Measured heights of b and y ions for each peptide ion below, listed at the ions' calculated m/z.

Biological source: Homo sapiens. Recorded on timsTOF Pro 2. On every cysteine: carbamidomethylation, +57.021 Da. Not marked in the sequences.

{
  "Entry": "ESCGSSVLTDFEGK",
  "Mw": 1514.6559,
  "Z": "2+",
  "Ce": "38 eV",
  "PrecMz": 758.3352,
  "mz": [333.177, 480.245, 521.166, 595.272, 608.198, 696.320, 809.404, 908.472, 995.504, 1082.536, 1139.558],
  "intensity": [0.37, 0.33, 1.00, 0.40, 0.29, 0.26, 0.57, 0.23, 0.61, 0.20, 0.60],
  "label": ["y3", "y4", "b5", "y5", "b6", "y6", "y7", "y8", "y9", "y10", "y11"]
}

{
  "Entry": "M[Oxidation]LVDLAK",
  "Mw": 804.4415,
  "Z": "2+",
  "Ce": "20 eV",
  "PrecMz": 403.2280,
  "mz": [218.150, 261.127, 331.234, 360.195, 446.261, 475.222, 545.329, 658.413, 659.343],
  "intensity": [0.56, 0.30, 0.45, 0.38, 0.28, 0.34, 1.00, 0.29, 0.49],
  "label": ["y2", "b2", "y3", "b3", "y4", "b4", "y5", "y6", "b6"]
}

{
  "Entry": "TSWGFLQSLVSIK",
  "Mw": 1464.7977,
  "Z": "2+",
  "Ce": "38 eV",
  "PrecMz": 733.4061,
  "mz": [260.197, 446.297, 559.381, 579.256, 646.413, 692.340, 774.472, 887.556, 1034.625, 1091.646],
  "intensity": [0.66, 0.71, 0.76, 0.48, 0.68, 0.41, 0.95, 0.70, 0.52, 1.00],
  "label": ["y2", "y4", "y5", "b5", "y6", "b6", "y7", "y8", "y9", "y10"]
}

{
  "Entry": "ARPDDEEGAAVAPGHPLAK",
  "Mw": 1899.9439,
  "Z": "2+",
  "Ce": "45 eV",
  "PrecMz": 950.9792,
  "mz": [428.287, 440.225, 555.252, 622.367, 719.420, 790.457, 941.396, 1012.433, 1182.539, 1217.664, 1336.613],
  "intensity": [0.52, 0.84, 0.85, 0.61, 0.59, 0.39, 1.00, 0.36, 0.29, 0.36, 0.47],
  "label": ["y4", "b4", "b5", "y6", "y7", "y8", "b9", "b10", "b12", "y13", "b14"]
}

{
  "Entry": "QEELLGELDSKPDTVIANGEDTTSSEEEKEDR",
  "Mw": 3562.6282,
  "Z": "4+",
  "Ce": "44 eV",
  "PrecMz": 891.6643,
  "mz": [419.188, 500.235, 547.283, 613.319, 799.383, 806.334, 863.356, 898.874, 934.411, 1021.443, 1055.475, 1108.475, 1127.540, 1161.514, 1209.523, 1310.571],
  "intensity": [0.80, 0.95, 0.62, 0.59, 1.00, 0.76, 0.79, 0.72, 0.35, 0.32, 0.51, 0.54, 0.54, 0.92, 0.72, 0.62],
  "label": ["y3", "b4", "y4", "b5", "b7", "y14++", "y15++", "y16++", "y7", "y8", "y19++", "y9", "b21++", "y21++", "y10", "y11"]
}

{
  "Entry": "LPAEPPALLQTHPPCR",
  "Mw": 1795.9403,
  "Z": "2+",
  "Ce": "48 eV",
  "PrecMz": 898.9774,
  "mz": [282.181, 411.224, 432.202, 508.277, 529.255, 666.314, 676.366, 767.362, 789.451, 1008.504, 1121.588, 1131.641, 1192.625, 1289.678, 1386.731],
  "intensity": [1.00, 0.71, 0.55, 0.89, 0.58, 0.55, 0.09, 0.24, 0.40, 0.30, 0.84, 0.27, 0.55, 0.42, 0.66],
  "label": ["b3", "b4", "y3", "b5", "y4", "y5", "b7", "y6", "b8", "y8", "y9", "b11", "y10", "y11", "y12"]
}

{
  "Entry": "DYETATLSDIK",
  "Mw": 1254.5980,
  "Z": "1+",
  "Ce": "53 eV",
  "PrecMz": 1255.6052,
  "mz": [375.224, 462.256, 509.188, 676.388, 881.389, 996.416, 1109.500],
  "intensity": [0.67, 0.85, 0.44, 1.00, 0.84, 0.56, 0.21],
  "label": ["y3", "y4", "b4", "y6", "b8", "b9", "b10"]
}